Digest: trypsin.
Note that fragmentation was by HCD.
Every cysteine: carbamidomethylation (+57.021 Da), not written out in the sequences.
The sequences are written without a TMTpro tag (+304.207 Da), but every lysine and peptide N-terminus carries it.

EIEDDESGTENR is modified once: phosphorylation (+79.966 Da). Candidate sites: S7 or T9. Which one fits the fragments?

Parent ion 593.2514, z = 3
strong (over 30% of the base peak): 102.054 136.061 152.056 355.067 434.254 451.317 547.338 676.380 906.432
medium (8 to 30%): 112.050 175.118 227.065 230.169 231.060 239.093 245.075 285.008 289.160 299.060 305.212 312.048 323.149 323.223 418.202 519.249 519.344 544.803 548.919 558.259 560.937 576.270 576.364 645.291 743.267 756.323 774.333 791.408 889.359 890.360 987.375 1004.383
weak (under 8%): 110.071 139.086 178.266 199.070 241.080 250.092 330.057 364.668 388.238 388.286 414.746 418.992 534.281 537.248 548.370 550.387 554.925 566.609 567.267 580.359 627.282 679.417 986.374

On the basis of y4 at 519.249 and y5 at 576.270, the site that fits is S7, not T9. Modification site S7, peptide EIEDDES[Phospho]GTENR.

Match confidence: firm, 99%
What each peak is:
175.118 → y1
289.160 → y2
418.202 → y3
519.249 → y4
576.270 → y5
743.267 → y6
434.254 → b1
547.338 → b2
676.380 → b3
791.408 → b4
906.432 → b5
558.259 → y5-H2O
645.291 → y6-H3PO4
323.149 → y6-H3PO4^2
774.333 → y7-H3PO4
889.359 → y8-H3PO4
1004.383 → y9-H3PO4
519.344 → a2
227.065 → ED-H2O internal
231.060 → DD internal
245.075 → ED internal
102.054 → Imm-E
305.212 → cleaved tag
890.360 → y8-H3PO4 isotope